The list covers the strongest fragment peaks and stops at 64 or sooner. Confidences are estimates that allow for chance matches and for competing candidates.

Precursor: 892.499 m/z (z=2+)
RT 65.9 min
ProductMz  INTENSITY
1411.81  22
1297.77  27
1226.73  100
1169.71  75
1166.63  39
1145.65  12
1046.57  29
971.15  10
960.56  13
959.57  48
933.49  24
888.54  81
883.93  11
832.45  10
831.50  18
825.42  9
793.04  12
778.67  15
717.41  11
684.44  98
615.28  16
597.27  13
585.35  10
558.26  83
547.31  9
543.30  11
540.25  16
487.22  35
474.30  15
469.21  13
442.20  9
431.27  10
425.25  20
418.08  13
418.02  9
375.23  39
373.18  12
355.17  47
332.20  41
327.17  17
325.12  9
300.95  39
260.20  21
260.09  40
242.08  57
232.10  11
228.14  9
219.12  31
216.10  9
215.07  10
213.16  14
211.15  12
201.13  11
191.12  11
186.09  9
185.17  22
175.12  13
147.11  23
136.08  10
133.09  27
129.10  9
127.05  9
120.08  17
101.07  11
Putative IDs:
1) [Carbamidomethyl]-DSLNAGPLAGFPLVDLK - 0.40
2) D[Carbamidomethyl]SLNAGPLAGFPLVDLK - 0.30
3) anything else - 0.30
Precursor neutral mass: 1782.983 Da
Ions assigned, assuming the first: 1226.73 = y12, 684.44 = y6, 558.26 = b5, 888.54 = y8, 1169.71 = y11, 242.08 = b2-18, 959.57 = y9, 355.17 = b3-18, 260.09 = b2, 375.23 = y3, 487.22 = b4, 1297.77 = y13, 147.11 = y1, 1411.81 = y14, 185.17 = int(LV-28), 260.20 = y2, 425.25 = int(PLVD), 831.50 = y7, 120.08 = F immonium, 615.28 = b6, 540.25 = b5-18, 474.30 = y4, 213.16 = int(LV), 469.21 = b4-18, 597.27 = b6-18, 211.15 = int(PL), 373.18 = b3, 201.13 = int(SL), 232.10 = a2, 585.35 = y11^2, 129.10 = y1-18, 228.14 = int(LN), 186.09 = int(NA), 825.42 = b8

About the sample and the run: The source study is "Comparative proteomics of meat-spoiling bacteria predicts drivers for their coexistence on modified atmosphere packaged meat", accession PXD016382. Experimental condition: material: bacterial cells; medium: meat simulation medium; time: exponential growth phase. Cleavage enzyme: trypsin. Instrument: Q Exactive HF-X, HCD.